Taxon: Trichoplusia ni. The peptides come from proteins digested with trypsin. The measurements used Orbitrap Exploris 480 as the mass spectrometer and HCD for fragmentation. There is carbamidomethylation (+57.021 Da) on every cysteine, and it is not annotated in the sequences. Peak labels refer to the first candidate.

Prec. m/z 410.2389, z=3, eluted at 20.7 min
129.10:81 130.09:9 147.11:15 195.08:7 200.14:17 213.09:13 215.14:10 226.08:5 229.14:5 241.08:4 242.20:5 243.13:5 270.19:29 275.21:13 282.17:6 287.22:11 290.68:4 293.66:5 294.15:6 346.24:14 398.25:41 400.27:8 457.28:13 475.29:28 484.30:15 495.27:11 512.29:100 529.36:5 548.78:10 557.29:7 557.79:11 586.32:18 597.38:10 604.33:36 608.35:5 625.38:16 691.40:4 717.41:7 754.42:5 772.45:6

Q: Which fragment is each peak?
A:
129.10,y1-H2O
130.09,y1-NH3
147.11,y1
200.14,AK internal
215.14,LE-CO internal
229.14,y4-H2O^2
242.20,a2
243.13,LE internal
270.19,b2
275.21,y2
293.66,y5-H2O^2
346.24,y3
398.25,b3
457.28,y4-H2O
475.29,y4
484.30,a4
495.27,b4-NH3
512.29,b4
586.32,y5-H2O
597.38,a5
604.33,y5
608.35,b5-NH3
625.38,b5
717.41,y6
754.42,b6

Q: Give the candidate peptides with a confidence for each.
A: RLQNLEEAKK (very high)

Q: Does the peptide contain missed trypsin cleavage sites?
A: Yes, 2; the enzyme did not cut after R1 and K9.

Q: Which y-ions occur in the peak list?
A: y1, y2, y3, y4, y5 and y6.

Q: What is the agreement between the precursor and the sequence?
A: The expected m/z is 410.2385, making the error +1.1 ppm.

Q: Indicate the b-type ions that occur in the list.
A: b2, b3, b4, b5 and b6.